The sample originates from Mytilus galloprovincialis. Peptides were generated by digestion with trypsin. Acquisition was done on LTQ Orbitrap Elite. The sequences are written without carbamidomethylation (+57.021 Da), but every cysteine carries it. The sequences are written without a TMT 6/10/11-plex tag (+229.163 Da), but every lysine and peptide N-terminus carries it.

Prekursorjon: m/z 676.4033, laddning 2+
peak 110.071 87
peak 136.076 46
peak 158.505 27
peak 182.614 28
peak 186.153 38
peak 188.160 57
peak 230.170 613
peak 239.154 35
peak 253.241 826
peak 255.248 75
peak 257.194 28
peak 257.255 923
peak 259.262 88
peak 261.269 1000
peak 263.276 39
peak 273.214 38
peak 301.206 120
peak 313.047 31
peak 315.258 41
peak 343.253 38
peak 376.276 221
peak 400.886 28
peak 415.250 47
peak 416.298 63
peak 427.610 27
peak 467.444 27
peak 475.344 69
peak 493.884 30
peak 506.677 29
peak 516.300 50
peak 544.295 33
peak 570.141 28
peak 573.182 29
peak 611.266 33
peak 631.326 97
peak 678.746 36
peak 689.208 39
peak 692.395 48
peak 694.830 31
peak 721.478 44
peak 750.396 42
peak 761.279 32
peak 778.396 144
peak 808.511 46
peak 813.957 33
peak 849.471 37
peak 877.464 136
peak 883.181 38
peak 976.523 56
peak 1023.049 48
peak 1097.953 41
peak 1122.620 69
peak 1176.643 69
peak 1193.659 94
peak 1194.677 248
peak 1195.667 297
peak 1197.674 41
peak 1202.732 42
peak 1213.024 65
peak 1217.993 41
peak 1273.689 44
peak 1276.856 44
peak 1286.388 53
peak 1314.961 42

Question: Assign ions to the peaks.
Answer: 376.276 = y1 +K, 475.344 = y2 +V, 721.478 = y4 +FV, 808.511 = y5 +S, 301.206 = b1 +A, 415.250 = b2 +N, 544.295 = b3 +E, 631.326 = b4 +S, 778.396 = b5 +F, 877.464 = b6 +V, 976.523 = b7 +V, 273.214 = a1, 516.300 = a3, 750.396 = a5, 849.471 = a6, 230.170 = tag ion

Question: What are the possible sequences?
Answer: ANESFVVK
Posterior probability: 0.99
Runners-up: none

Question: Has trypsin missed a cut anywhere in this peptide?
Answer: Zero missed sites.

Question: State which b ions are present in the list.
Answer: b1, b2, b3, b4, b5, b6 and b7.

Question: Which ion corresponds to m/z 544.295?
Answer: Ion: b3. m/z: 544.295. Corresponds to the first 3 residues (ANE), charge 1+.

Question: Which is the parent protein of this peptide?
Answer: Ras GTPase-activating-like protein IQGAP1 (MGAL_10B071058, A0A8B6EJ05), residues 751 to 758.